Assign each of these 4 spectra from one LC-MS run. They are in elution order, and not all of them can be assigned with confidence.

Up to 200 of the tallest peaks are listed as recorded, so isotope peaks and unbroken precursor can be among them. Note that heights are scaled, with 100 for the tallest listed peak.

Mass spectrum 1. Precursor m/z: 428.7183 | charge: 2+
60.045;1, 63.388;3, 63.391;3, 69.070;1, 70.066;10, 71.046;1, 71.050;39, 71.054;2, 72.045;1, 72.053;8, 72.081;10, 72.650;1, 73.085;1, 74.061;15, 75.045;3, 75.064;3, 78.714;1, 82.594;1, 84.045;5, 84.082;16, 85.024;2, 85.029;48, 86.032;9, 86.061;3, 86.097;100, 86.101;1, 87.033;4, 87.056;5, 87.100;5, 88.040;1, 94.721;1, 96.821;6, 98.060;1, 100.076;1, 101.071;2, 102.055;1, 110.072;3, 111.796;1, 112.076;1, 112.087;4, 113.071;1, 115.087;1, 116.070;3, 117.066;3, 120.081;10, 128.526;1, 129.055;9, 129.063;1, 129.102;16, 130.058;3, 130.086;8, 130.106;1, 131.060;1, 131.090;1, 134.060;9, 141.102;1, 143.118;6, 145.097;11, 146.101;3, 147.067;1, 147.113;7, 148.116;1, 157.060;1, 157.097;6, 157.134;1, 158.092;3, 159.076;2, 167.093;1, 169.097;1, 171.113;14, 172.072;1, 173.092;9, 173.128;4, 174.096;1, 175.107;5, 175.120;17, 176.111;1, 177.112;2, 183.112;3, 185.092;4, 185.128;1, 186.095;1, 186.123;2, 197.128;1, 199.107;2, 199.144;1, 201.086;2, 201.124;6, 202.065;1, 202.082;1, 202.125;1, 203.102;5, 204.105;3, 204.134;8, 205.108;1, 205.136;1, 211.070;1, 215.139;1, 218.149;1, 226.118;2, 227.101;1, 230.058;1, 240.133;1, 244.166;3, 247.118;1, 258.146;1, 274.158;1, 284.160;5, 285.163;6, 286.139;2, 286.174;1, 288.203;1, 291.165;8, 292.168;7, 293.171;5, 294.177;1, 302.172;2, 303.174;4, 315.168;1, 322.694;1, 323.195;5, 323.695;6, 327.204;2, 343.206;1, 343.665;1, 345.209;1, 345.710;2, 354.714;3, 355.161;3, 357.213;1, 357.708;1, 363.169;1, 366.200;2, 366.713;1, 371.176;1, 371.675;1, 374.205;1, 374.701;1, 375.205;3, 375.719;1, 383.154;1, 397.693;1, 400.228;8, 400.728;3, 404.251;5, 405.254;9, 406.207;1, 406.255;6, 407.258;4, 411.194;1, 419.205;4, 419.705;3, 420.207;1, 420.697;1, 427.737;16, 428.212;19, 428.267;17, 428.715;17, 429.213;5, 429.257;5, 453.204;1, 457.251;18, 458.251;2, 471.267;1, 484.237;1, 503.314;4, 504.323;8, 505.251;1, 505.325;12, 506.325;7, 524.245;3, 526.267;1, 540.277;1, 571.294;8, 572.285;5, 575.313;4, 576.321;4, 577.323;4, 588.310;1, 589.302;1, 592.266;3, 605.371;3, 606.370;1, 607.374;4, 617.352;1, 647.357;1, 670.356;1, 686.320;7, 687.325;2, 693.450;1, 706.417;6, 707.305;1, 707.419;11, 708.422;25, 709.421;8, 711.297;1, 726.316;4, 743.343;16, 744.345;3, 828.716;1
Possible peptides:
- LGNN[Deamidated]GPQR, probability 0.50
- LGN[Deamidated]NGPQR, probability 0.50
Peak annotations (first sequence):
70.066 → P immonium
84.045 → Q-17 immonium
86.097 → L/I immonium
87.056 → N immonium
101.071 → Q immonium
112.087 → R-17 immonium
143.118 → a2
158.092 → y1-17
171.113 → b2
175.120 → y1
303.174 → y2
343.665 → y6^2+
383.154 → b4-17
400.228 → y3
428.715 → p^2+
429.213 → p^2+ isotope
457.251 → y4
458.251 → y4 isotope
572.285 → y5
686.320 → y6
687.325 → y6 isotope
726.316 → y7-17
743.343 → y7
744.345 → y7 isotope

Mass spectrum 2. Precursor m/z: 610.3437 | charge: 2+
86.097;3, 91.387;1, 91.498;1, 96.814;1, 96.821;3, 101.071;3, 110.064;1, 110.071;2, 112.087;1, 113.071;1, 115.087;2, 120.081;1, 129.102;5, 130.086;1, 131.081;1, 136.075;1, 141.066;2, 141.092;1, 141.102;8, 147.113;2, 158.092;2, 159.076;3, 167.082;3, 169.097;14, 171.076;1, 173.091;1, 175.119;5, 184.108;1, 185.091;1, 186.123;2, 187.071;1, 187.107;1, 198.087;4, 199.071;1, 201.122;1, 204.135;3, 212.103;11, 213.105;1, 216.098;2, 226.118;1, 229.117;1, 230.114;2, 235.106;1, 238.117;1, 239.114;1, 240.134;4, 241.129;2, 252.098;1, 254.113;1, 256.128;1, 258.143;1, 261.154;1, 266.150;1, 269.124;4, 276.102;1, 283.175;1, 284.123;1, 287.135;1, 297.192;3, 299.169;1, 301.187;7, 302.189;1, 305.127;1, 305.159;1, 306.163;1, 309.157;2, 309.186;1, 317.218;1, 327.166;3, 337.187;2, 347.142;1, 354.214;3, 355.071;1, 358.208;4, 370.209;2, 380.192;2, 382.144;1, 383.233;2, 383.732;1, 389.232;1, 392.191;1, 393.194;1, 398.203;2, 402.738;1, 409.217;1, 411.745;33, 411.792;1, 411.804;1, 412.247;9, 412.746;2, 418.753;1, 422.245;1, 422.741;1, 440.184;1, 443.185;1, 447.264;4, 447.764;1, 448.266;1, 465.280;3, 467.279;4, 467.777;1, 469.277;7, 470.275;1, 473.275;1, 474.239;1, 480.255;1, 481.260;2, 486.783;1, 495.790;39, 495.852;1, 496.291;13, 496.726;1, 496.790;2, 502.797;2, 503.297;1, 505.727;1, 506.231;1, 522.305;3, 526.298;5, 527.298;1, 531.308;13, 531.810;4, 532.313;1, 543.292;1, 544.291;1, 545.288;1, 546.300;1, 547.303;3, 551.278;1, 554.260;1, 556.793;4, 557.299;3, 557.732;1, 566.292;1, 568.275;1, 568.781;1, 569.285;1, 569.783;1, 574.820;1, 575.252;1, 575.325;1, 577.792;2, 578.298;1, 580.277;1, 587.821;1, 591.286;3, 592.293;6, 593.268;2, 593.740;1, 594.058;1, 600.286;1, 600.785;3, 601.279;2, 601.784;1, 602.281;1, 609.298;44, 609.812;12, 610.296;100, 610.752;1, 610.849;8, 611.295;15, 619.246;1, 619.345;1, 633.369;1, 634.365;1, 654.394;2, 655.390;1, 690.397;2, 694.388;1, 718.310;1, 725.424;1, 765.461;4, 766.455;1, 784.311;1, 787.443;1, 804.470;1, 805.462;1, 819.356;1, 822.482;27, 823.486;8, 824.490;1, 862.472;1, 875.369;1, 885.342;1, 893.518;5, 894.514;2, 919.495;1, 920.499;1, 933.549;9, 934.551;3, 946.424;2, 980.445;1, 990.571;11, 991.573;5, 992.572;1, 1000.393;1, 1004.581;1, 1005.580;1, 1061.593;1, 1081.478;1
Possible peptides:
- ASAPAPAK[Carbamidomethyl]PAPGK, probability 0.75
Peak annotations:
129.102 → y1-18
130.086 → y1-17
131.081 → a2
141.066 → b2-18
141.102 → internal-AP-28
147.113 → y1
159.076 → b2
169.097 → internal-AP
186.123 → y2-18
187.107 → y2-17
204.135 → y2
212.103 → b3-18
213.105 → b3-18 isotope
226.118 → internal-APG
230.114 → b3
238.117 → internal-SAP-18
240.134 → internal-APA
256.128 → internal-SAP
266.150 → internal-PAP
283.175 → y3-18
299.169 → a4
301.187 → y3
302.189 → y3 isotope
309.157 → b4-18
327.166 → b4
337.187 → internal-APAP
354.214 → y4-18
370.209 → a5
380.192 → b5-18
398.203 → b5
411.745 → y8^2+
412.247 → y8^2+ isotope
412.746 → y8^2+ 2nd isotope
447.264 → y9^2+
447.764 → y9^2+ isotope
448.266 → y9^2+ 2nd isotope
469.277 → y5
495.790 → y10^2+
496.291 → y10^2+ isotope
496.790 → y10^2+ 2nd isotope
522.305 → internal-PAPAK[Carbamidomethyl]
531.308 → y11^2+
531.810 → y11^2+ isotope
532.313 → y11^2+ 2nd isotope
566.292 → b7
574.820 → y12^2+
575.325 → y12^2+ isotope
654.394 → y6
725.424 → y7
805.462 → y8-17
822.482 → y8
823.486 → y8 isotope
824.490 → y8 2nd isotope
893.518 → y9
894.514 → y9 isotope
919.495 → b10
920.499 → b10 isotope
990.571 → y10
991.573 → y10 isotope
992.572 → y10 2nd isotope

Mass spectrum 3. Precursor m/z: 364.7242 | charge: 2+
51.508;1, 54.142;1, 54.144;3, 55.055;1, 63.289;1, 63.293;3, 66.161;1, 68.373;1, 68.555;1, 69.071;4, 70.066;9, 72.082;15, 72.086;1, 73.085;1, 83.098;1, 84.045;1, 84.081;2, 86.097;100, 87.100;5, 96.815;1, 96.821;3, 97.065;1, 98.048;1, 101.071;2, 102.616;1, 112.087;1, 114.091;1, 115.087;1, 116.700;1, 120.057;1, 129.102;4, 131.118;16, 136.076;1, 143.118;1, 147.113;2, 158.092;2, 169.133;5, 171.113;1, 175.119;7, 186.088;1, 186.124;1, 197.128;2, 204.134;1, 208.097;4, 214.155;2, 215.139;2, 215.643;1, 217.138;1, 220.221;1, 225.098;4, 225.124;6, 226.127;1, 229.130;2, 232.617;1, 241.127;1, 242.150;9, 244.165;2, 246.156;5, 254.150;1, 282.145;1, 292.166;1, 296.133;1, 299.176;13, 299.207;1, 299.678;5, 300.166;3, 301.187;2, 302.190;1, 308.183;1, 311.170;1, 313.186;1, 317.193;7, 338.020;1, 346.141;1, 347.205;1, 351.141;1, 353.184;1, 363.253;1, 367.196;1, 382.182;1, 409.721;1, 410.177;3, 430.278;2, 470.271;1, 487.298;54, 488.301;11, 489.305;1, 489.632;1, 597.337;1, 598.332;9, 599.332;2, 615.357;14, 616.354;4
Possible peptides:
- IQGLAAR, probability 0.90
- LQGLAAR, probability 0.10
Theoretical neutral mass: 727.4341 Da
Bonds covered: 6 of 6
Stretches of unproven order: none
Peak annotations (first sequence):
84.045 → Q-17 immonium
86.097 → L/I immonium
87.100 → L/I immonium isotope
101.071 → Q immonium
112.087 → R-17 immonium
143.118 → internal-GL-28
158.092 → y1-17
171.113 → internal-GL
175.119 → y1
186.088 → internal-QG
214.155 → a2
225.124 → b2-17
226.127 → b2-17 isotope
229.130 → y2-17
242.150 → b2
246.156 → y2
282.145 → b3-17
300.166 → y3-17
308.183 → y6^2+
313.186 → internal-GLAA
317.193 → y3
430.278 → y4
470.271 → y5-17
487.298 → y5
488.301 → y5 isotope
489.305 → y5 2nd isotope
598.332 → y6-17
599.332 → y6-17 isotope
615.357 → y6
616.354 → y6 isotope

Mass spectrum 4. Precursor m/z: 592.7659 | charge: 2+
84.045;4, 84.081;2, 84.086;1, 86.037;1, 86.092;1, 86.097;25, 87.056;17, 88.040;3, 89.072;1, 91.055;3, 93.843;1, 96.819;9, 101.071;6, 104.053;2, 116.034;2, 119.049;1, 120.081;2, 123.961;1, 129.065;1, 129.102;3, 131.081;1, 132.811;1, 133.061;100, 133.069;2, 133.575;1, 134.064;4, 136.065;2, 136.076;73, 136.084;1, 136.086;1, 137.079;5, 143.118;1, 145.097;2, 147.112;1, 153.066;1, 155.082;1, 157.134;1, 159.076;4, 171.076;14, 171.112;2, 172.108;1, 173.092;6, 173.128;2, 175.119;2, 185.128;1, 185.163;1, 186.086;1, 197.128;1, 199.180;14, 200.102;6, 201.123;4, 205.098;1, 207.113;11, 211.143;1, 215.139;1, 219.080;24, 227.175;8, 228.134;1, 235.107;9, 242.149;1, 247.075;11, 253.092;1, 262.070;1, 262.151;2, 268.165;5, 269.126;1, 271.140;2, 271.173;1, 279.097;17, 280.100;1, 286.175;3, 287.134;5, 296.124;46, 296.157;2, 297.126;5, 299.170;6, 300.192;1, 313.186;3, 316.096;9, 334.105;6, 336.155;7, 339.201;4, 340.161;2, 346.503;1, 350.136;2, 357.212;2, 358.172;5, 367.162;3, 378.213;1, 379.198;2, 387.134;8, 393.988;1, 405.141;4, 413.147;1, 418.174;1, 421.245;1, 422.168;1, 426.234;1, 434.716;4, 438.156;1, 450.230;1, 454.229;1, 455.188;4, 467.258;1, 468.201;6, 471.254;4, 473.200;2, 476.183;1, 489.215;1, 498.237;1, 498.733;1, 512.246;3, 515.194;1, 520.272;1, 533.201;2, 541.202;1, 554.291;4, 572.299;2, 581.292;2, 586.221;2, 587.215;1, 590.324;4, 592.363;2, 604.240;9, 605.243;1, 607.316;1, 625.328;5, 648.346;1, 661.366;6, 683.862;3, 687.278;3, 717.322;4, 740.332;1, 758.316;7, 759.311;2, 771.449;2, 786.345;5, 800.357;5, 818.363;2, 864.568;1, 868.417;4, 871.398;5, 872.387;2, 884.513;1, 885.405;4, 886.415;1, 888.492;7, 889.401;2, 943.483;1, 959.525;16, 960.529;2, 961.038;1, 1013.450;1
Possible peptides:
- DMSAQALTAYN, probability 0.99
Theoretical neutral mass: 1183.5179 Da
Bonds covered: 9 of 10
Cleavage: one end was not made by the enzyme
Stretches of unproven order: D1-M2
Peak annotations:
84.045 → Q-17 immonium
86.097 → L/I immonium
87.056 → N immonium
88.040 → a1
101.071 → Q immonium
104.053 → M immonium
116.034 → y1-17
131.081 → internal-SA-28
133.061 → y1
134.064 → y1 isotope
136.076 → Y immonium
137.079 → Y immonium isotope
145.097 → internal-TA-28
155.082 → internal-TA-18
157.134 → internal-AL-28
159.076 → internal-SA
172.108 → internal-AQ-28
173.092 → internal-TA
185.128 → internal-AL
197.128 → internal-LT-18
200.102 → internal-AQ
207.113 → internal-AY-28
215.139 → internal-LT
219.080 → a2
235.107 → internal-AY
247.075 → b2
268.165 → internal-ALT-18
269.126 → internal-SAQ-18
271.140 → internal-AQA
279.097 → y2-17
280.100 → y2-17 isotope
286.175 → internal-ALT
287.134 → internal-SAQ
296.124 → y2
297.126 → y2 isotope
313.186 → internal-QAL
316.096 → b3-18
334.105 → b3
336.155 → internal-TAY
350.136 → y3-17
357.212 → internal-ALTA
358.172 → internal-SAQA
367.162 → y3
387.134 → b4-18
405.141 → b4
418.174 → internal-MSAQ
468.201 → y4
515.194 → b5-18
533.201 → b5
581.292 → y5
586.221 → b6-18
587.215 → b6-17
604.240 → b6
605.243 → b6 isotope
717.322 → b7
800.357 → b8-18
818.363 → b8
871.398 → b9-18
872.387 → b9-17
889.401 → b9

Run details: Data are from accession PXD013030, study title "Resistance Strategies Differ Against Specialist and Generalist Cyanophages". Sample details: organism: Synechococcus; treatment: uninfected. Digestion protease: trypsin. Measured on Q Exactive (HCD).